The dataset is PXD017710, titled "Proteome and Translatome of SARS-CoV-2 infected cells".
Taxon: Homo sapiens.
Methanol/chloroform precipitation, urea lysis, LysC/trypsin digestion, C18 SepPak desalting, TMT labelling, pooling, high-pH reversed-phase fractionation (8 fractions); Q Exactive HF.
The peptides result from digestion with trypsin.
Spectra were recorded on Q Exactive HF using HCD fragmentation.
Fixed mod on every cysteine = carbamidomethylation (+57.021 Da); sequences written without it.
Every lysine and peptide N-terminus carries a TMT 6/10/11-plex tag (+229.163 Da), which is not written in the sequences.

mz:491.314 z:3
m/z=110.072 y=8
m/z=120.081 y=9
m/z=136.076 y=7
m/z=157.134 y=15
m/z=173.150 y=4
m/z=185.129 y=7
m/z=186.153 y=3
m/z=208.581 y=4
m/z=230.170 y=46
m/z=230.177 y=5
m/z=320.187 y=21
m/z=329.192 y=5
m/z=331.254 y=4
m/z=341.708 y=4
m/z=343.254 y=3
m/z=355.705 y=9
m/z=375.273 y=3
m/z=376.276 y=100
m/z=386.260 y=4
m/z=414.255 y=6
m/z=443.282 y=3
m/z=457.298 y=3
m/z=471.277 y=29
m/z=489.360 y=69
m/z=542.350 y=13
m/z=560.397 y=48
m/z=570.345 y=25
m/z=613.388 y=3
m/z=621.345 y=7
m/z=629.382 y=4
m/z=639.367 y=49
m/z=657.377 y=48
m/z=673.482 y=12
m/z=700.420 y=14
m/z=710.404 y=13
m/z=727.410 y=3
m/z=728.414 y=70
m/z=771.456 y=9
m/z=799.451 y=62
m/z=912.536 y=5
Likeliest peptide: PSGVSAALALK
Chance of being right: 90%
Alternative assignments: none found
Mods: only the fixed ones
Intensity explained: 86%
Precursor neutral mass: 1470.920 Da
Peaks accounted for: 376.276 = y1 +K, 489.360 = y2 +L, 560.397 = y3 +A, 673.482 = y4 +L, 414.255 = b2 +PS, 471.277 = b3 +G, 570.345 = b4 +V, 657.377 = b5 +S, 728.414 = b6 +A, 799.451 = b7 +A, 912.536 = b8 +L, 639.367 = b5-18, 710.404 = b6-18, 386.260 = a2, 443.282 = a3, 542.350 = a4, 629.382 = a5, 700.420 = a6, 771.456 = a7, 157.134 = internal AL-28, 185.129 = internal AL, 230.170 = whole tag